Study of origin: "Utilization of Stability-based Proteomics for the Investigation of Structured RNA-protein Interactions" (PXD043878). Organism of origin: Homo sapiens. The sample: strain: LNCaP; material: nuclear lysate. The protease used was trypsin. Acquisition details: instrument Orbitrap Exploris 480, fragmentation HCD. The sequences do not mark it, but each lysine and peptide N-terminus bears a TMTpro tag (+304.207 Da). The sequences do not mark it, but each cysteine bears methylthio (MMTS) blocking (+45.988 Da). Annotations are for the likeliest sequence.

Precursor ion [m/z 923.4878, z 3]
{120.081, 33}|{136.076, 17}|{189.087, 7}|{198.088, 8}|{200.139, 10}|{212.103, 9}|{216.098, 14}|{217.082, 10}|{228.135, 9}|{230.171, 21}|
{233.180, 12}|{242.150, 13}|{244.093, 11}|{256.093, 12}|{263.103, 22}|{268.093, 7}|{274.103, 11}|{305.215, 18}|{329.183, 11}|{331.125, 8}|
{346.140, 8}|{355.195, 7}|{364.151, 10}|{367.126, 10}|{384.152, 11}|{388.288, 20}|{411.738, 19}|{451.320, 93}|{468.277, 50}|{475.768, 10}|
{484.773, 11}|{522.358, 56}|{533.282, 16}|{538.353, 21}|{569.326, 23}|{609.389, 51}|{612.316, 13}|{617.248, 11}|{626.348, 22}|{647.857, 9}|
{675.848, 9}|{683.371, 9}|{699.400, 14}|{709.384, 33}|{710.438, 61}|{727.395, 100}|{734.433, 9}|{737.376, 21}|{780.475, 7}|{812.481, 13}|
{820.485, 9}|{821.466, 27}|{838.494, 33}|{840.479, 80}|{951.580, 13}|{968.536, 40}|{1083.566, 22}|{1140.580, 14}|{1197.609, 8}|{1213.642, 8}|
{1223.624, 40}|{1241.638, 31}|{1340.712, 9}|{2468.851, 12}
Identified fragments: {"y1": 451.320, "y2": 522.358, "y3": 609.389, "y4": 710.438, "y5": 838.494, "y6": 951.580, "b1": 468.277, "b2": 569.326, "b3": 626.348, "b4": 727.395, "b5": 840.479, "b6": 968.536, "b7": 1083.566, "b8": 1140.580, "b9": 1241.638, "b10": 1340.712, "y5-H2O": 820.485, "y5-NH3": 821.466, "b4-H2O": 709.384, "b9-H2O": 1223.624, "a4": 699.400, "a5": 812.481, "a9": 1213.642, "int TS": 189.087, "int TN-H2O": 198.088, "int NI-CO": 200.139, "int TN": 216.098, "int DT": 217.082, "int NI": 228.135, "int LQ": 242.150, "int QD": 244.093, "int DGT-H2O": 256.093, "int FD": 263.103, "int DGT": 274.103, "int TNI": 329.183, "int DTN": 331.125, "int FDT-H2O": 346.140, "int FDT": 364.151, "F immonium": 120.081, "Y immonium": 136.076, "whole tag": 305.215}
Suggested sequence: YTGTLQDGTVFDTNIQTSAK 0.99
Modifications: only the fixed ones; Molecular formula: C109[13C]14H196N26[15N]4O41; Specificity: one end was not made by the enzyme